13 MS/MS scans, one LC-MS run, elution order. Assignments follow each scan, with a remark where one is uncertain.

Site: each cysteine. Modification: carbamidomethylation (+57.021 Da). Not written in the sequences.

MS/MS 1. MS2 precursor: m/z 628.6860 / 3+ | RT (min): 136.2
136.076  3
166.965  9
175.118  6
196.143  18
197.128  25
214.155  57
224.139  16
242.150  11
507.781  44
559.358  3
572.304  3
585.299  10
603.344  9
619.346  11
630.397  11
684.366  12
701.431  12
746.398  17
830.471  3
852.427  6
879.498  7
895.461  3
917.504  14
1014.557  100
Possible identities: {"ARDIEVPNLKDETLIR picked at isotope +2": "90%"}
Explained intensity: 12%
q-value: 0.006
Order not shown by the fragments: A1-E5, P7-N8, L9-K10, D11-I15
Interpreted peaks: 175.118 -> y1 | 746.398 -> y6 | 585.299 -> b5 | 684.366 -> b6 | 895.461 -> b8

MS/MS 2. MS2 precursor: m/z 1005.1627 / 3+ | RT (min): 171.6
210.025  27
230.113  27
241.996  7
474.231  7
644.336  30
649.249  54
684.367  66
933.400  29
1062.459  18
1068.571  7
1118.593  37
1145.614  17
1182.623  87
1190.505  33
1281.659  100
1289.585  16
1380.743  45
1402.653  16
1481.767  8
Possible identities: {"LRDEGIPLSSPQSMVLVQEGARPADESM picked at isotope +1": "90%"}
Explained intensity: 52%
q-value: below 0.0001
Order not shown by the fragments: L1-I6, P7-S10, P11-V15, G20-R22, P23-M28
Interpreted peaks: 649.249 -> y6 | 933.400 -> y9 | 1062.459 -> y10 | 1190.505 -> y11 | 1289.585 -> y12 | 1402.653 -> y13 | 684.367 -> b6 | 1068.571 -> b10 | 1182.623 -> b22^2

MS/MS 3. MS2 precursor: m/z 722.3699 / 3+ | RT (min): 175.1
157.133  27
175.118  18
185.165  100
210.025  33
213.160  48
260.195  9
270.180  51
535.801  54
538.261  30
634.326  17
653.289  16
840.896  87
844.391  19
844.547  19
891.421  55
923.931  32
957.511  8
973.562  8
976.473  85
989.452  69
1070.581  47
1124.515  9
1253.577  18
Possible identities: {"LVGITPAMKEGSDLVDFSER picked at isotope +1": "90%"}
Explained intensity: 60%
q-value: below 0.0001
Order not shown by the fragments: L1-V2, P6-K9, G11-V15, F17-E19
Interpreted peaks: 175.118 -> y1 | 538.261 -> y4 | 653.289 -> y5 | 1124.515 -> y10 | 1253.577 -> y11 | 840.896 -> y15^2 | 891.421 -> y16^2 | 976.473 -> y18^2 | 213.160 -> b2 | 270.180 -> b3 | 185.165 -> a2

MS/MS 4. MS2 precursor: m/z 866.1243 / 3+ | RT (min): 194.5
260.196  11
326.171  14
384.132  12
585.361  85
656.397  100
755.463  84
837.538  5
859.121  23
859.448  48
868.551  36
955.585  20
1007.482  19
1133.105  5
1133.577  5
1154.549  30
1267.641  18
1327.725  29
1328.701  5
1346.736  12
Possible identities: {"FKTVMGEDVFIGSNNSLVAPVEIK picked at isotope +2": "90%"}
Explained intensity: 88%
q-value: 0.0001
Order not shown by the fragments: F1-V9, G12-N15, P20-E22, I23-K24
Interpreted peaks: 260.196 -> y2 | 585.361 -> y5 | 656.397 -> y6 | 755.463 -> y7 | 868.551 -> y8 | 955.585 -> y9 | 1327.725 -> y13 | 1007.482 -> b9 | 1154.549 -> b10 | 1267.641 -> b11 | 859.448 -> precursor-H2O^3 | 326.171 -> internal PVE

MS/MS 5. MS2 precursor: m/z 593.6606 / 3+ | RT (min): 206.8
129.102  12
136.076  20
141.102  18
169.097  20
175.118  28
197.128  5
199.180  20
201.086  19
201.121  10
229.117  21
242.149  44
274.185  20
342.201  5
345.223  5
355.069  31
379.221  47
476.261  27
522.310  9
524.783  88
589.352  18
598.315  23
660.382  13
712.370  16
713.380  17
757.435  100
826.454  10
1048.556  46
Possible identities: {"GALIDLFPMGSKLPYR picked at isotope +1": "65%", "GALIDLFPM(ox)GSKLPFR picked at isotope +1": "25%"}
Interpreted peaks, taking the likeliest candidate: 175.118 -> y1 | 1048.556 -> y9 | 524.783 -> y9^2 | 598.315 -> y10^2 | 712.370 -> y12^2 | 242.149 -> b3 | 201.121 -> internal ID-CO | 229.117 -> internal ID | 342.201 -> internal LID | 136.076 -> imm. Y

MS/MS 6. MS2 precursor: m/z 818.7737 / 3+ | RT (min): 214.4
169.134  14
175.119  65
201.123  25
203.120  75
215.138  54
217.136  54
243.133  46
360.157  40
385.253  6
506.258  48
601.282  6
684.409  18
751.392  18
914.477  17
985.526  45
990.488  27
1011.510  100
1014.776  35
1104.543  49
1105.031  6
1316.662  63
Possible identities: {"IEQNLELLAITETWDNGKPIR picked at isotope +1": "45%", "IEQNLEILAITETWDNGKPIR picked at isotope +1": "45%"}
Interpreted peaks, taking the likeliest candidate: 175.119 -> y1 | 385.253 -> y3 | 684.409 -> y6 | 985.526 -> y8 | 1316.662 -> y11 | 243.133 -> b2 | 215.138 -> a2

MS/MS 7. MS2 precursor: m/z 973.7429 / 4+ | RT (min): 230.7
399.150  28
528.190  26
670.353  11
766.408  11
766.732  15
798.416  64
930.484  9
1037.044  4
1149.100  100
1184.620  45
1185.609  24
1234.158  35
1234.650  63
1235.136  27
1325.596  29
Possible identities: {"CPLTVVQPDADEVVAPQLVYEWSDSLSRPHELLK picked at isotope +1": "30%", "CPITVVQPDADEVVAPQLVYEWSDSLSRPHELLK picked at isotope +1": "30%"}
Interpreted peaks, taking the likeliest candidate: 930.484 -> y15^2 | 1149.100 -> y19^2 | 766.408 -> y19^3 | 1184.620 -> y20^2 | 1234.158 -> y21^2 | 670.353 -> b6 | 798.416 -> b7 | 1325.596 -> b12 | 399.150 -> internal PDAD | 528.190 -> internal PDADE | 1234.650 -> y21^2+i

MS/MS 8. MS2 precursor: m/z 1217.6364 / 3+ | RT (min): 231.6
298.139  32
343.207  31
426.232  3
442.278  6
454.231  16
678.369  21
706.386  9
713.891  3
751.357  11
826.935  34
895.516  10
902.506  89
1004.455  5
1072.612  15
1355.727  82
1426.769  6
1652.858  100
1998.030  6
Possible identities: {"VIGLNLDGIGGSALTDSSIDVPEAPGEGIPVTYVPAR picked at isotope +1": "90%"}
Explained intensity: 96%
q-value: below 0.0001
Order not shown by the fragments: V1-I9, G10-V21, P22-E23, P25-E27, G28-I29, P30-V31, T32-Y33, P35-R37
Interpreted peaks: 343.207 -> y3 | 442.278 -> y4 | 706.386 -> y6 | 902.506 -> y8 | 1072.612 -> y10 | 1355.727 -> y13 | 678.369 -> y13^2 | 1426.769 -> y14 | 713.891 -> y14^2 | 1652.858 -> y16 | 826.935 -> y16^2 | 895.516 -> b9 | 1998.030 -> b21 | 298.139 -> internal PEA | 454.231 -> internal PGEGI

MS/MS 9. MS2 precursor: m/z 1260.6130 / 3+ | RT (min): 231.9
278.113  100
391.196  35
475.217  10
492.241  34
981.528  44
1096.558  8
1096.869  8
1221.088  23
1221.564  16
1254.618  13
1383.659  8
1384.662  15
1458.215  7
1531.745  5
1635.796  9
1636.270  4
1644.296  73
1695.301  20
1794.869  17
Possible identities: {"YNITPEFFVQVGAFEQNPSNLETGN(deam)GFKLSGSGTK picked at isotope +1": "90%"}
Explained intensity: 90%
Order not shown by the fragments: Y1-N2, P5-V11, G12-N17, P18-L21, T23-G24, G26-K35
Interpreted peaks: 981.528 -> y10 | 1096.558 -> y11 | 1254.618 -> y13 | 1383.659 -> y14 | 1794.869 -> y18 | 1221.088 -> y24^2 | 1644.296 -> y31^2 | 278.113 -> b2 | 391.196 -> b3 | 492.241 -> b4 | 1635.796 -> y31-NH3^2 | 475.217 -> b4-NH3 | 1221.564 -> b10-H2O | 1384.662 -> y14+i

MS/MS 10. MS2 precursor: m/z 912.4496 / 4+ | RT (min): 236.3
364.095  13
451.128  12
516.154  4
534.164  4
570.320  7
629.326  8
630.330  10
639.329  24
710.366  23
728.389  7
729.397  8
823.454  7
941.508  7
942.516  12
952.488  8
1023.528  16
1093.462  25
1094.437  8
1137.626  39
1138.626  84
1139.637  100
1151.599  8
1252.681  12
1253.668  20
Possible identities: {"QFGEQASAYLSSAVHAQGSEFALLQAELAGQAHAR picked at isotope +3": "15%", "QFGEQ(deam)ASAYLSSAVHAQGSEFALLQAELAGQAHAR picked at isotope +2": "15%", "Q(deam)FGEQASAYLSSAVHAQGSEFALLQAELAGQAHAR picked at isotope +2": "15%", "QFGEQASAYLSSAVHAQ(deam)GSEFALLQAELAGQAHAR picked at isotope +2": "10%"}
Interpreted peaks, taking the likeliest candidate: 639.329 -> y6 | 710.366 -> y7 | 823.454 -> y8 | 952.488 -> y9 | 1023.528 -> y10 | 1151.599 -> y11

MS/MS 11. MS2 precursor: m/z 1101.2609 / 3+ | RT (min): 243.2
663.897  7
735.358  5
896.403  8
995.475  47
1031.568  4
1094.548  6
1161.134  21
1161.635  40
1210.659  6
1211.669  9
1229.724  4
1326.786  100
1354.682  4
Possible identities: {"GNSTLFFLVPYPGACIHVPPPPPNQLVLVR picked at isotope +2": "35%", "GN(deam)STLFFLVPYPGACIHVPPPPPNQLVLVR picked at isotope +1": "25%"}
Interpreted peaks, taking the likeliest candidate: 1229.724 -> y11 | 1326.786 -> y12 | 663.897 -> y12^2 | 1161.134 -> y21^2 | 1210.659 -> y22^2 | 1161.635 -> y21^2+i

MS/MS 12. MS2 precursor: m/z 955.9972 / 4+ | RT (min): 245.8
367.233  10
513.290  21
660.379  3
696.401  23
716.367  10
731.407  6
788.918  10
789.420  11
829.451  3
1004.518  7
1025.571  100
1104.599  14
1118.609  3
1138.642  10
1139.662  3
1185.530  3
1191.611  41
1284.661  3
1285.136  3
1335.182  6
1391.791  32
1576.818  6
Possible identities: {"IFSGSATTFGSEPNTQASLVDLGM(ox)PGVLPVLNEQAVR picked at isotope +2": "40%", "IFSGSATTFGSEPNTQASLVDLGM(ox)PGVLPVLNQEAVR picked at isotope +2": "10%"}
Interpreted peaks, taking the likeliest candidate: 716.367 -> y6 | 829.451 -> y7 | 1025.571 -> y9 | 513.290 -> y9^2 | 1138.642 -> y10 | 1391.791 -> y13 | 696.401 -> y13^2 | 1185.530 -> b12 | 789.420 -> y15-H2O^2 | 367.233 -> internal PGVL

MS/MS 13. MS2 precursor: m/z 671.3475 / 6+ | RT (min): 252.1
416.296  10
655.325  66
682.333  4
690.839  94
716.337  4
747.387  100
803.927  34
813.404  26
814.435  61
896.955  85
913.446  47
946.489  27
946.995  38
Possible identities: {"LSMAGLEVDSVTPAAGQFSGIVVGEILATEQHPDADKLR picked at isotope +1": "60%"}
Interpreted peaks: 416.296 -> y3 | 814.435 -> y7 | 655.325 -> y11^2 | 690.839 -> y12^2 | 747.387 -> y13^2 | 803.927 -> y14^2 | 896.955 -> y16^2 | 946.489 -> y17^2 | 682.333 -> y12-NH3^2 | 946.995 -> y17^2+i

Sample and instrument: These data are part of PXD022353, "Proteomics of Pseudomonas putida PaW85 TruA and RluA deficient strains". Species sampled: Pseudomonas putida KT2440. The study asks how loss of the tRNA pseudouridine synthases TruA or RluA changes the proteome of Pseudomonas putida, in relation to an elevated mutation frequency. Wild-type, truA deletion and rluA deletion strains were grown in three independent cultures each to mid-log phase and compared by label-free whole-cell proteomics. Sample conditions: strain: PaW85 (KT2440 isogenic); material: whole cells; genotype: rluA deletion; medium: M9 glucose + casamino acids; time: mid-log phase. Protease for the digest: trypsin. Instrument used: LTQ Orbitrap XL.